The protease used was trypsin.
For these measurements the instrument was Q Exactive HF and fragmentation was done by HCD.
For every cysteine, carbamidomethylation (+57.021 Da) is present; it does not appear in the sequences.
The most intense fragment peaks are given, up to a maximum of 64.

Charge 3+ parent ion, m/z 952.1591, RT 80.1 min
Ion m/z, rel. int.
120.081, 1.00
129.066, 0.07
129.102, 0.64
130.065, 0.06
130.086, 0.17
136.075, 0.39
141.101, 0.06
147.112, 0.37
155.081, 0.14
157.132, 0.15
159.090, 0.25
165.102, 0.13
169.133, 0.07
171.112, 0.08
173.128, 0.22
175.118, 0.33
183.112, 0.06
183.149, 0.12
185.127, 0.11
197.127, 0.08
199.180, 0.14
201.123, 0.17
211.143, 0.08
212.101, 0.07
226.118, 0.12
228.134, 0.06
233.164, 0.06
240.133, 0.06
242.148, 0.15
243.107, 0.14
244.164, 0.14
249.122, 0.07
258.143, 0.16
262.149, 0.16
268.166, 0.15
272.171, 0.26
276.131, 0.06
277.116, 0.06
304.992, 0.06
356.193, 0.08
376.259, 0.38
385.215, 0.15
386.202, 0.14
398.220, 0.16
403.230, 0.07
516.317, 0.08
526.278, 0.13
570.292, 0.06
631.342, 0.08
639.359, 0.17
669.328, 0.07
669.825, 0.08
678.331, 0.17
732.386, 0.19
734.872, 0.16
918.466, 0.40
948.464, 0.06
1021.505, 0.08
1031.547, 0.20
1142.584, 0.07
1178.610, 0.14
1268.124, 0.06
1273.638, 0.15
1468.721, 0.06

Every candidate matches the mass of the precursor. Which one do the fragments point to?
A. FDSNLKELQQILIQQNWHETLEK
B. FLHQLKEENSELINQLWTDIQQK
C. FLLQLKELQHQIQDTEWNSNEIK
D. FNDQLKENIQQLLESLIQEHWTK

Candidate B. Tally of matched b and y ions: 1 for A, 15 for B, 1 for C and 2 for D.

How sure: almost certain, 99%
Explained peaks: [(120.081, "immonium F"), (129.102, "y1-18"), (130.086, "y1-17"), (147.112, "y1"), (159.090, "immonium W"), (228.134, "internal IN"), (233.164, "a2"), (242.148, "internal QL"), (243.107, "internal NQ"), (258.143, "y2-17"), (356.193, "internal INQ"), (385.215, "y3-18"), (386.202, "y3-17"), (398.220, "b3"), (403.230, "y3"), (516.317, "y4"), (526.278, "b4"), (570.292, "b9(2+)"), (631.342, "y5"), (639.359, "b5"), (669.328, "b11-18(2+)"), (669.825, "b11-17(2+)"), (678.331, "b11(2+)"), (732.386, "y6"), (734.872, "b12(2+)"), (918.466, "y7"), (1031.547, "y8"), (1142.584, "y9-17"), (1273.638, "y10"), (1468.721, "b12")]